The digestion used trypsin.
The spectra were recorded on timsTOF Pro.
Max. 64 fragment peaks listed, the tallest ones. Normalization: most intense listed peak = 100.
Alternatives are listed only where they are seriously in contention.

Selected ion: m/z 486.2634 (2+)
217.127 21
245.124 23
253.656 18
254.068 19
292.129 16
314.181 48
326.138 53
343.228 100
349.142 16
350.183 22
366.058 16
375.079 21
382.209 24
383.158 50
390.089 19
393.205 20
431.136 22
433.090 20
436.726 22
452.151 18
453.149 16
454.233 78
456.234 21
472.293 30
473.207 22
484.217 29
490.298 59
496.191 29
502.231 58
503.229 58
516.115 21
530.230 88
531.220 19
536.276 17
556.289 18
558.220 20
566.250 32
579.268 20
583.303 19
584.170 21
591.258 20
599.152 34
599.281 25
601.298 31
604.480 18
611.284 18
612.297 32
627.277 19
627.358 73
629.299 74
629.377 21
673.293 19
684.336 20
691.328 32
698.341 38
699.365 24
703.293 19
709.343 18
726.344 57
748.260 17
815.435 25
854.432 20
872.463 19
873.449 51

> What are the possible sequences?
VGSTHFPVK (almost certain)

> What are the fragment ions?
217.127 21 ?
245.124 23 ?
253.656 18 ?
254.068 19 ?
292.129 16 ?
314.181 48 y5^2+
326.138 53 ?
343.228 100 y3
349.142 16 ?
350.183 22 ?
366.058 16 ?
375.079 21 ?
382.209 24 ?
383.158 50 ?
390.089 19 ?
393.205 20 ?
431.136 22 ?
433.090 20 ?
436.726 22 y8^2+
452.151 18 ?
453.149 16 ?
454.233 78 ?
456.234 21 ?
472.293 30 ?
473.207 22 STHF internal
484.217 29 ?
490.298 59 y4
496.191 29 ?
502.231 58 ?
503.229 58 ?
516.115 21 ?
530.230 88 ?
531.220 19 ?
536.276 17 ?
556.289 18 ?
558.220 20 ?
566.250 32 ?
579.268 20 ?
583.303 19 ?
584.170 21 ?
591.258 20 ?
599.152 34 ?
599.281 25 ?
601.298 31 ?
604.480 18 ?
611.284 18 b6-H2O
612.297 32 ?
627.277 19 ?
627.358 73 y5
629.299 74 b6
629.377 21 ?
673.293 19 ?
684.336 20 ?
691.328 32 ?
698.341 38 ?
699.365 24 ?
703.293 19 ?
709.343 18 ?
726.344 57 b7
748.260 17 ?
815.435 25 y7
854.432 20 y8-H2O
872.463 19 y8
873.449 51 ?

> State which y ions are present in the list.
y3, y4, y5, y7 and y8.

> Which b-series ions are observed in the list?
b6 and b7.

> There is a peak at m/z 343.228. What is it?
Assignment for m/z 343.228: y3, i.e. the last 3 residues (PVK), charge 1+.